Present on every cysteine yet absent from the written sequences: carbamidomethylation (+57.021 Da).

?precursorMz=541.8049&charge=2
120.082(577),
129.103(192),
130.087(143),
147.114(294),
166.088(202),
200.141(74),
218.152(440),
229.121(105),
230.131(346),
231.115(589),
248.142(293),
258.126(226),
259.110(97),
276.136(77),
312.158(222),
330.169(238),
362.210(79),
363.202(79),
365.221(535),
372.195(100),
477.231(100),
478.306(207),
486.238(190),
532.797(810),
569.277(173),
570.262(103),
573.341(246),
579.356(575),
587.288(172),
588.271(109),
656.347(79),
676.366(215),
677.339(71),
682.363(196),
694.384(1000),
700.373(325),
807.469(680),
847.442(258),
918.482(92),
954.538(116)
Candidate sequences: {"QFLDTLFAK": "99%"}
PTMs: none
Molecular formula: C52H79N11O14
Calculated monoisotopic mass: 1081.5808 Da
Mass error: +13.3 ppm
Intensity explained: 79%
Marked peaks:
120.082(577) = imm F,
129.103(192) = y1-H2O+,
130.087(143) = y1-NH3+,
147.114(294) = y1+,
166.088(202) = ?,
200.141(74) = y2-H2O+,
218.152(440) = y2+,
229.121(105) = int(LD),
230.131(346) = ?,
231.115(589) = ?,
248.142(293) = a2+,
258.126(226) = b2-H2O+,
259.110(97) = b2-NH3+,
276.136(77) = b2+,
312.158(222) = int(LDT-H2O),
330.169(238) = int(LDT),
362.210(79) = int(TLF),
363.202(79) = ?,
365.221(535) = y3+,
372.195(100) = b3-NH3+,
477.231(100) = ?,
478.306(207) = y4+,
486.238(190) = b4-H2O+,
532.797(810) = precursor-H2O++,
569.277(173) = ?,
570.262(103) = ?,
573.341(246) = ?,
579.356(575) = y5+,
587.288(172) = b5-H2O+,
588.271(109) = b5-NH3+,
656.347(79) = ?,
676.366(215) = y6-H2O+,
677.339(71) = ?,
682.363(196) = ?,
694.384(1000) = y6+,
700.373(325) = b6-H2O+,
807.469(680) = y7+,
847.442(258) = b7-H2O+,
918.482(92) = b8-H2O+,
954.538(116) = y8+

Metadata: Digestion enzyme: trypsin. Instrument used: Orbitrap Fusion Lumos. Fragmentation used: HCD.